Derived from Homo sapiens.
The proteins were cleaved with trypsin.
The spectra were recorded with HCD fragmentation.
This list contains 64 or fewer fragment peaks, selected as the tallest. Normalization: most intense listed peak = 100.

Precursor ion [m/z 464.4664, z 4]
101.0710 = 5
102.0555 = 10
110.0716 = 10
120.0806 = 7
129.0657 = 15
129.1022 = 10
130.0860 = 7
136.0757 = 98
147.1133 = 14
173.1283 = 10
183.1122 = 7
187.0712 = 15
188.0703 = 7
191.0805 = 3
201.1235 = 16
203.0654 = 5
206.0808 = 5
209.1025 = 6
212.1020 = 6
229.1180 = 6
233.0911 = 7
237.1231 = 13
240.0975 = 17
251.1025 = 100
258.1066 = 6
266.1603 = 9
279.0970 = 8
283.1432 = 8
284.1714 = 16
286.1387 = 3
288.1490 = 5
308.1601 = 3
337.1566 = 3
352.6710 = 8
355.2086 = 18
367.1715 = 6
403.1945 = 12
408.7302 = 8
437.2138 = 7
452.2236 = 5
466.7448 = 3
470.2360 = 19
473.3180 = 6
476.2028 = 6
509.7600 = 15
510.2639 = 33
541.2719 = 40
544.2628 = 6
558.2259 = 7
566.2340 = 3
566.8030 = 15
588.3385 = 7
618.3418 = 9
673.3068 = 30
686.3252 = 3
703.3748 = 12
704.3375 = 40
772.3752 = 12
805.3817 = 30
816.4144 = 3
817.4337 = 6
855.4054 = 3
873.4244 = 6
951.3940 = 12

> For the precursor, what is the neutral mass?
A neutral mass of 1853.836 Da follows from (m/z − 1.00728) × 4.

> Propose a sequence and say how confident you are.
DYMRQAGEVTYADAHK
Certainty: 95%
Next best: none

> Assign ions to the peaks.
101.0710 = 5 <Imm-Q>
102.0555 = 10 <Imm-E>
110.0716 = 10 <Imm-H>
120.0806 = 7 <?>
129.0657 = 15 <int(AG)>
129.1022 = 10 <y(1)-H2O>
130.0860 = 7 <y(1)-NH3>
136.0757 = 98 <Imm-Y>
147.1133 = 14 <y(1)>
173.1283 = 10 <int(VT-CO)>
183.1122 = 7 <int(VT-H2O)>
187.0712 = 15 <int(GE)>
188.0703 = 7 <?>
191.0805 = 3 <?>
201.1235 = 16 <int(VT)>
203.0654 = 5 <?>
206.0808 = 5 <?>
209.1025 = 6 <int(AH)>
212.1020 = 6 <?>
229.1180 = 6 <int(EV)>
233.0911 = 7 <?>
237.1231 = 13 <?>
240.0975 = 17 <int(AGE-H2O)>
251.1025 = 100 <a(2)>
258.1066 = 6 <int(AGE)>
266.1603 = 9 <y(2)-H2O>
279.0970 = 8 <b(2)>
283.1432 = 8 <?>
284.1714 = 16 <y(2)>
286.1387 = 3 <int(GEV)>
288.1490 = 5 <int(MR)>
308.1601 = 3 <?>
337.1566 = 3 <?>
352.6710 = 8 <y(6)²⁺>
355.2086 = 18 <y(3)>
367.1715 = 6 <?>
403.1945 = 12 <y(7)²⁺>
408.7302 = 8 <?>
437.2138 = 7 <?>
452.2236 = 5 <y(4)-H2O>
466.7448 = 3 <?>
470.2360 = 19 <y(4)>
473.3180 = 6 <?>
476.2028 = 6 <b(8)²⁺>
509.7600 = 15 <?>
510.2639 = 33 <?>
541.2719 = 40 <y(5)>
544.2628 = 6 <?>
558.2259 = 7 <?>
566.2340 = 3 <b(4)>
566.8030 = 15 <?>
588.3385 = 7 <?>
618.3418 = 9 <?>
673.3068 = 30 <?>
686.3252 = 3 <y(6)-H2O>
703.3748 = 12 <?>
704.3375 = 40 <y(6)>
772.3752 = 12 <?>
805.3817 = 30 <y(7)>
816.4144 = 3 <?>
817.4337 = 6 <?>
855.4054 = 3 <?>
873.4244 = 6 <?>
951.3940 = 12 <b(8)>

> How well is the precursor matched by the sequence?
The theoretical m/z is 464.4664, which gives an error of -0.1 ppm.

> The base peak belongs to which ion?
m/z 251.1025: a(2), the first 2 residues (DY), charge 1+, minus CO.

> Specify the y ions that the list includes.
y1, y2, y3, y4, y5, y6 and y7.

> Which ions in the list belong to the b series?
b2, b4 and b8.